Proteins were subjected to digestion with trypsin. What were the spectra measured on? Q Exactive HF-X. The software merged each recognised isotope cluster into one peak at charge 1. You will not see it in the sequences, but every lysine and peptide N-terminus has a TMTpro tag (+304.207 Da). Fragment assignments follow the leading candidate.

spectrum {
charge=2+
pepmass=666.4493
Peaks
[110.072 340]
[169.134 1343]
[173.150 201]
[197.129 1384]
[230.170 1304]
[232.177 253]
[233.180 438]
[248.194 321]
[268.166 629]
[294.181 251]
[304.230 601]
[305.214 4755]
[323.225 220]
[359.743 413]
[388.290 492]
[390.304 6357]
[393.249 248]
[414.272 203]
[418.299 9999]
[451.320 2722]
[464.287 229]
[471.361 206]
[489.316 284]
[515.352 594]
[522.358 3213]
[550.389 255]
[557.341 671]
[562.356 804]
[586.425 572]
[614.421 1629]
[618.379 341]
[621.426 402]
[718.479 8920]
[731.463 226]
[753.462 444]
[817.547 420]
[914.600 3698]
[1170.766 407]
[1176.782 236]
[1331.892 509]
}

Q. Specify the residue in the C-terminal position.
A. Lysine (K)

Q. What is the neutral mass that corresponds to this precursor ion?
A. Computed: 1330.884 Da. Method: (m/z − 1.00728) × 2.

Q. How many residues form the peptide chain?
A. 7 amino acid residues.

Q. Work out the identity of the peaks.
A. 451.320 y1 +K, 522.358 y2 +A, 621.426 y3 +V, 718.479 y4 +P, 359.743 y4^2, 817.547 y5 +V, 914.600 y6 +P, 418.299 b1 +I, 515.352 b2 +P, 614.421 b3 +V, 390.304 a1, 586.425 a3, 1331.892 precursor, 169.134 int. PV-CO, 197.129 int. PV, 268.166 int. PVA, 294.181 int. PVP, 393.249 int. PVPV, 464.287 int. PVPVA, 305.214 tag ion

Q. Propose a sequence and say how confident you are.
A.
1. IPVPVAK 0.85
2. LPVPAVK 0.15

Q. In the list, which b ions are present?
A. b1, b2 and b3.